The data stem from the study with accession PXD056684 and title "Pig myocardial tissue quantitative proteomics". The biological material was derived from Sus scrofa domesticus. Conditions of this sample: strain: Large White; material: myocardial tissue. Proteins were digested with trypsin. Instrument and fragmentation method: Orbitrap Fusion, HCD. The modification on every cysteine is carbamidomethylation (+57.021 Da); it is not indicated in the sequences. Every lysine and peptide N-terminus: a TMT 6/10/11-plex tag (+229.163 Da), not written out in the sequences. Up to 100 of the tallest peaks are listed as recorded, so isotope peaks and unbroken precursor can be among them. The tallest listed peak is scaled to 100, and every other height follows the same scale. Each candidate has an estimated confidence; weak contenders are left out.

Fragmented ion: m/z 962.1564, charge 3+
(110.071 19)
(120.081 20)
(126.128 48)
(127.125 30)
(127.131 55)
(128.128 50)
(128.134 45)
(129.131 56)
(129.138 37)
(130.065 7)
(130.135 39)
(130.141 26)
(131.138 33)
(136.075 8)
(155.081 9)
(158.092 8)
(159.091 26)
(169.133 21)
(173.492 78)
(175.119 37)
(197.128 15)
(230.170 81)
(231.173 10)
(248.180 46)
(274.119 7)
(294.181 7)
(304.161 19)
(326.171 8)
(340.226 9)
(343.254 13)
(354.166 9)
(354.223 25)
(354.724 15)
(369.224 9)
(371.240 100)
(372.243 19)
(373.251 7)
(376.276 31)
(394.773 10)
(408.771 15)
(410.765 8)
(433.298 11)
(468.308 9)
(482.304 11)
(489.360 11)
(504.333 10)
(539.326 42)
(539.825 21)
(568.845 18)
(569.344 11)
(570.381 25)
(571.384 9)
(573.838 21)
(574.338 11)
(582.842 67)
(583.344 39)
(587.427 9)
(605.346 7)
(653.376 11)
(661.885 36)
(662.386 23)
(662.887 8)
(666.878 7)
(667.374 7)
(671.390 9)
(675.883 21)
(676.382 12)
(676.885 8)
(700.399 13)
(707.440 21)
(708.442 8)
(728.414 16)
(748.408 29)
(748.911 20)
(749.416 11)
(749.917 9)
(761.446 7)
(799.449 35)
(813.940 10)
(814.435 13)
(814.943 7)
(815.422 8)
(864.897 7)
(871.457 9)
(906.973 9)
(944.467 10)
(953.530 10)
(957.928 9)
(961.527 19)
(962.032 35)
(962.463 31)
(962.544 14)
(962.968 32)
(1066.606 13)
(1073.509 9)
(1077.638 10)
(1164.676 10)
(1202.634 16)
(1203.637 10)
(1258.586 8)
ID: KASAFNSWFENAEEDLTDPVR
Estimated confidence: near certain, 99%
PTMs: only the fixed ones | Elemental formula: C123[13C]8H196N30[15N]2O41 | Error: +1.0 ppm | Share of listed intensity explained: 54% | Cleavages seen: 14 of 20 | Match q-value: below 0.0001 | From protein: Spectrin alpha chain, non-erythrocytic 1 (SPTAN1, A0A0B8RZ36) | Protein's organism: Sus scrofa | Neutral mass: 2883.447 Da | Residues the ladder does not order: A2-S3, F9-E10, N11-A12, L16-D18, P19-V20
Peak identities: 175.119: y1, 371.240: y3, 700.399: y6, 815.422: y7, 944.467: y8, 1073.509: y9, 1258.586: y11, 587.427: b1, 373.251: b3++, 408.771: b4++, 482.304: b5++, 1077.638: b6, 539.326: b6++, 1164.676: b7, 582.842: b7++, 675.883: b8++, 813.940: b10++, 158.092: y1-NH3, 573.838: b7-H2O++, 666.878: b8-H2O++, 120.081: imm(F), 159.091: imm(W), 230.170: cleaved tag, 126.128: reporter ion, 127.125: reporter ion, 127.131: reporter ion, 128.128: reporter ion, 128.134: reporter ion, 129.131: reporter ion, 129.138: reporter ion, 130.135: reporter ion, 130.141: reporter ion, 131.138: reporter ion, 231.173: cleaved tag isotope, 372.243: y3 isotope, 539.825: b6++ isotope, 574.338: b7-H2O++ isotope, 583.344: b7++ isotope, 667.374: b8-H2O++ isotope, 676.382: b8++ isotope, 676.885: b8++ 2nd isotope, 814.435: b10++ isotope, 814.943: b10++ 2nd isotope